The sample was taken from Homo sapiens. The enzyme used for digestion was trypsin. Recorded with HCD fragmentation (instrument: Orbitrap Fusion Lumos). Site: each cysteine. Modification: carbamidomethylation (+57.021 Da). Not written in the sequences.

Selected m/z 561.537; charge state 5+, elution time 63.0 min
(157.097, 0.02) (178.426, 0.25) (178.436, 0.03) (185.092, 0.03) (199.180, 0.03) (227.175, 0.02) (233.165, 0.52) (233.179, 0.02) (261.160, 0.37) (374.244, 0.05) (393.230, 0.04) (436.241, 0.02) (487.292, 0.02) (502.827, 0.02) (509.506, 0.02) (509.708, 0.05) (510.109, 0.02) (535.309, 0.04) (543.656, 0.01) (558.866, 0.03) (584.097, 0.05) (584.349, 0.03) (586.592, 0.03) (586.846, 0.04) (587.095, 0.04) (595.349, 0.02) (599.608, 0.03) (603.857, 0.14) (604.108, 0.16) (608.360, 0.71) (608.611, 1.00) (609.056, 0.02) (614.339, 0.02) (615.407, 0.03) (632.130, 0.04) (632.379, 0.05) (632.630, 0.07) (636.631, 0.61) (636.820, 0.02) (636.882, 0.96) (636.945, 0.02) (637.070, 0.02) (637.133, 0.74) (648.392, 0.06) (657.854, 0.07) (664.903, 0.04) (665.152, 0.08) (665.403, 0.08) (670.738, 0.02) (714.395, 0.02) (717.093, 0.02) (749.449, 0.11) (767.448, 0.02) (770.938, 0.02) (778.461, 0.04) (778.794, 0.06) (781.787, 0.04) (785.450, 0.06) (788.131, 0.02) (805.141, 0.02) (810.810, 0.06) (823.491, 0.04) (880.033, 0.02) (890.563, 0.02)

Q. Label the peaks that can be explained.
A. 436.241 = y4, 535.309 = y5, 648.392 = y6, 785.450 = y7, 393.230 = y7++, 614.339 = y12++, 657.854 = y13++, 714.395 = y14++, 770.938 = y15++, 717.093 = y20+++, 749.449 = y21+++, 778.461 = y22+++, 810.810 = y23+++, 509.506 = y24^5, 261.160 = b2, 374.244 = b3, 767.448 = y7-H2O, 233.165 = a2, 509.708 = y24^5 isotope, 778.794 = y22+++ isotope

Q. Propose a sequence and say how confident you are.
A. {"FIIPSPKRPVKLLSGGNTLHLVSTTK": "99%"}